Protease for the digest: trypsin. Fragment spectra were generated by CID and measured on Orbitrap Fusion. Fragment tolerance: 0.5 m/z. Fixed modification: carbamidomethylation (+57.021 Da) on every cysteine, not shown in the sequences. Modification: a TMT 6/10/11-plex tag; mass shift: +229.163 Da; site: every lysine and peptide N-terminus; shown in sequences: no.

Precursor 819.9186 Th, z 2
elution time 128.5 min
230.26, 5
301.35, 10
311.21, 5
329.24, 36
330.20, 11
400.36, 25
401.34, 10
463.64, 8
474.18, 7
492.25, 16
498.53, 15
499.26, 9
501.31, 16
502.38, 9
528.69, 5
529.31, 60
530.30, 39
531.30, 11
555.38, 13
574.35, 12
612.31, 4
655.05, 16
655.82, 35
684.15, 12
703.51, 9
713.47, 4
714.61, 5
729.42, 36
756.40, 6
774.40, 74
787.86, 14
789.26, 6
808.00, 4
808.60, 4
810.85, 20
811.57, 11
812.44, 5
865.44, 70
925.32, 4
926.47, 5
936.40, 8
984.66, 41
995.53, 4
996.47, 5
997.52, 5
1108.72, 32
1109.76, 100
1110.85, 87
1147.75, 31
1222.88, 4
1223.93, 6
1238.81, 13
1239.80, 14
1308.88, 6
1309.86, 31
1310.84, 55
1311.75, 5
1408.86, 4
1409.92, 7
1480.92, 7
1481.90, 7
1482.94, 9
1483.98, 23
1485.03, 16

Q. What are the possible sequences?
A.
#1 TISATAPIYYM[Oxidation]Y - very high, 99%

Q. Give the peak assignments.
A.
| m/z | ion |
|---|---|
| 311.21 | y2-H2O |
| 329.24 | y2 |
| 474.18 | y3-H2O |
| 492.25 | y3 |
| 574.35 | a4 |
| 703.51 | b5 |
| 756.40 | b6-H2O |
| 774.40 | b6 |
| 810.85 | precursor-H2O²⁺ |
| 865.44 | y6 |
| 936.40 | y7 |
| 984.66 | b8 |
| 1108.72 | y9 |
| 1147.75 | b9 |
| 1308.88 | y11 |
| 1310.84 | b10 |
| 1311.75 | b10 13C |

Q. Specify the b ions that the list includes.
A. b5, b6, b8, b9 and b10.

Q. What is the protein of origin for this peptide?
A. Tenascin (PAPYR_951, A0ABQ8UT77), residues 1775 to 1786.

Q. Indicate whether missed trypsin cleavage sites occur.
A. No missed sites.

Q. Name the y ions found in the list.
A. y2, y3, y6, y7, y9 and y11.